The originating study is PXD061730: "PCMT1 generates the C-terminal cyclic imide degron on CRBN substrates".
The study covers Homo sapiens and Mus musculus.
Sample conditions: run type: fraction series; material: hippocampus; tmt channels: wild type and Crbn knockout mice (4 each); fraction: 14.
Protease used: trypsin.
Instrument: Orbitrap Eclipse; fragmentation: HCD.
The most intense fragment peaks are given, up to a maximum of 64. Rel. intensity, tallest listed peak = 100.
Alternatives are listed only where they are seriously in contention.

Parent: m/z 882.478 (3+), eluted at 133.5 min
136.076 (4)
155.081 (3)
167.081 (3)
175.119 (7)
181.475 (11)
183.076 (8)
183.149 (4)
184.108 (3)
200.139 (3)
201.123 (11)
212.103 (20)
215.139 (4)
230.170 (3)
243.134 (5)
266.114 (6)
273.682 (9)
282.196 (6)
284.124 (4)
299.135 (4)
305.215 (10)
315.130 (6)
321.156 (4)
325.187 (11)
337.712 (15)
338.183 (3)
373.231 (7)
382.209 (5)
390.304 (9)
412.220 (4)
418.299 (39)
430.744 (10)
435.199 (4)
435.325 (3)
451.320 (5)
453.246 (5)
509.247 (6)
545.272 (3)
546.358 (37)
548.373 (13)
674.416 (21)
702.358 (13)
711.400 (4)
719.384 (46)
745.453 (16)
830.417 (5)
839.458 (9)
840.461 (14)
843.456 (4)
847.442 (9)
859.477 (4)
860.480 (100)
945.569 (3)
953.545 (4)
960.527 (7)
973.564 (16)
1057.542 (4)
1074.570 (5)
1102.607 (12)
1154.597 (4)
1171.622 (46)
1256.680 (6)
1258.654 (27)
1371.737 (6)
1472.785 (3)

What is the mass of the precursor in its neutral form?
2644.412 Da, from (m/z − 1.00728) × 3.

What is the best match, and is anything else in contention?
[TMTpro]-LQQADIEATLSPNLQPLGNYR [99%]

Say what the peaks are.
136.076 is imm. Y, 175.119 is y1, 184.108 is PN-CO internal, 201.123 is LS internal, 212.103 is PN internal, 215.139 is TL internal, 243.134 is IE internal, 299.135 is SPN internal, 305.215 is cleaved tag, 315.130 is QAD internal, 321.156 is y2-NH3, 325.187 is PNL internal, 338.183 is y2, 382.209 is PLGN internal, 390.304 is a1, 412.220 is LSPN internal, 418.299 is b1, 435.199 is y3-NH3, 453.246 is PNLQ internal, 509.247 is y4, 545.272 is PLGNY internal, 546.358 is b2, 674.416 is b3, 702.358 is y6-NH3, 719.384 is y6, 745.453 is b4, 830.417 is y7-NH3, 843.456 is b5-NH3, 847.442 is y7, 860.480 is b5, 945.569 is a6, 960.527 is y8, 973.564 is b6, 1057.542 is y9-NH3, 1074.570 is y9, 1102.607 is b7, 1154.597 is y10-NH3, 1171.622 is y10, 1256.680 is b9-H2O, 1258.654 is y11, 1371.737 is y12, 1472.785 is y13

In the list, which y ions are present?
y1, y2, y4, y6, y7, y8, y9, y10, y11, y12 and y13.

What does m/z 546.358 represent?
The ion at m/z 546.358 is b2, corresponding to the first 2 residues (LQ), charge 1+.